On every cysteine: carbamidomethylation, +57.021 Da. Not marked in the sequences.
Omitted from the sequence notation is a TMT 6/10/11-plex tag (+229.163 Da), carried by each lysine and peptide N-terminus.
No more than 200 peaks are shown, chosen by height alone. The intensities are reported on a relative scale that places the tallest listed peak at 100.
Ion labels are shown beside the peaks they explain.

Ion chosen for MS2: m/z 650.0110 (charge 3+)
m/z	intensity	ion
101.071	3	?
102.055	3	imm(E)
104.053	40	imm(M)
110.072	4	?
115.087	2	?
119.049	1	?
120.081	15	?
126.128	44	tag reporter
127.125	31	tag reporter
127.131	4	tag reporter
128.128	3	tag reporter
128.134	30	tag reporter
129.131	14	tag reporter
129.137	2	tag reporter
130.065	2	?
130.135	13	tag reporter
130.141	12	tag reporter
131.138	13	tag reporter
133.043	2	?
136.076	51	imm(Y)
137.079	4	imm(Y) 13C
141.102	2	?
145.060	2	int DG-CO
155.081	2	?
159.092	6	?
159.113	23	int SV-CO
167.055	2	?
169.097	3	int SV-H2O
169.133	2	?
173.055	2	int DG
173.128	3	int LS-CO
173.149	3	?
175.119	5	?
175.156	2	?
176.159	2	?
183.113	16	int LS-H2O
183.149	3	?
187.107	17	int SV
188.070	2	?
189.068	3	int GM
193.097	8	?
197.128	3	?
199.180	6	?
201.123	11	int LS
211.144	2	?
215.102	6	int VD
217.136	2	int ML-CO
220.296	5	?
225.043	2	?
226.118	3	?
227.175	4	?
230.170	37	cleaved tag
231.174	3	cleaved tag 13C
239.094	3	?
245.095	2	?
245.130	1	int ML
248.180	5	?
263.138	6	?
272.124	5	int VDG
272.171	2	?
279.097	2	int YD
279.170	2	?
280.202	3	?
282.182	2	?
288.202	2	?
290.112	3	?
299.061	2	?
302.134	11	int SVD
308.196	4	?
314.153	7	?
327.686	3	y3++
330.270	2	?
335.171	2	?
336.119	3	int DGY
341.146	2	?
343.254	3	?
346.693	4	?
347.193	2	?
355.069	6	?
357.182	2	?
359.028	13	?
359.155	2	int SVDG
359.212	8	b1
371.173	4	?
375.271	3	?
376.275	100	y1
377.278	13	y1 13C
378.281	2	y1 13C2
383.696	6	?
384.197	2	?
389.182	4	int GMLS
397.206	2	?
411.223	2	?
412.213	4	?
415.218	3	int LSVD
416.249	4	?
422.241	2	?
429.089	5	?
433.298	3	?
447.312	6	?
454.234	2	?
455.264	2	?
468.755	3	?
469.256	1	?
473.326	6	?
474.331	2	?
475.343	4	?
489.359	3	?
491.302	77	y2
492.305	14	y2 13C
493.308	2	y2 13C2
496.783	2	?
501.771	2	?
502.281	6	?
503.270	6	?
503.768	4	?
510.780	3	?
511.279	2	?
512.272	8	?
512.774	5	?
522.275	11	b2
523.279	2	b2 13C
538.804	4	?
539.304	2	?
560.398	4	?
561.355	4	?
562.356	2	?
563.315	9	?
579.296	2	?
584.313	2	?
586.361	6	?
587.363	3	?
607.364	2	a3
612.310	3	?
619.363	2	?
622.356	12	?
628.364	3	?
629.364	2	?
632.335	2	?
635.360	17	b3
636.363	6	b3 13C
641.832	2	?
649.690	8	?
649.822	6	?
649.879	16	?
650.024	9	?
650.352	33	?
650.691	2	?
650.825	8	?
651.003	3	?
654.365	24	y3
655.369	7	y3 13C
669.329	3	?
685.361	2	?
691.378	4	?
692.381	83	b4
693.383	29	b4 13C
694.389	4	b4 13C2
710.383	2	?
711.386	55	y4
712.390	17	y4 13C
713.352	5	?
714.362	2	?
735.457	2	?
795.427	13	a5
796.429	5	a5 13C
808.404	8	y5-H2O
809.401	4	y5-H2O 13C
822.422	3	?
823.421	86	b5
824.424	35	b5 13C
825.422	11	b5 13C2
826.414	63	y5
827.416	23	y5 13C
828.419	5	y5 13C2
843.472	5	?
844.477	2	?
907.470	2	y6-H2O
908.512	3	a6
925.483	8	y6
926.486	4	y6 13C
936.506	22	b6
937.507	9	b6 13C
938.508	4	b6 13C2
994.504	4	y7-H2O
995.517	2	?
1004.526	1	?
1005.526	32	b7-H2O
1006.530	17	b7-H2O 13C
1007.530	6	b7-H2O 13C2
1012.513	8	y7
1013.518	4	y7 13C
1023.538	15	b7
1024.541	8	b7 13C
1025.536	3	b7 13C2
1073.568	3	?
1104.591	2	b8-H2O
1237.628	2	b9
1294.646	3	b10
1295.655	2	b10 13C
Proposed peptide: EYLGMLSVDGYDK
Estimated probability: 0.99
Alternative assignments: nothing close
Bonds covered: 12 of 12; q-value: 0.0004; Protein's organism: Oceanidesulfovibrio marinus; Observed mass: 1947.011 Da; Stretches of unproven order: none

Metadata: The biological material was derived from Oceanidesulfovibrio marinus. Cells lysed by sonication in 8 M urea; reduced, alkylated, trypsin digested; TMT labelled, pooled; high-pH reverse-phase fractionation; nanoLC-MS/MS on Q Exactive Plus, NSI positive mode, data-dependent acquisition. Sample details: run type: fraction series; strain: CS1; material: cells. Protein digestion was performed with trypsin. Instrument = Q Exactive Plus; fragmentation = HCD.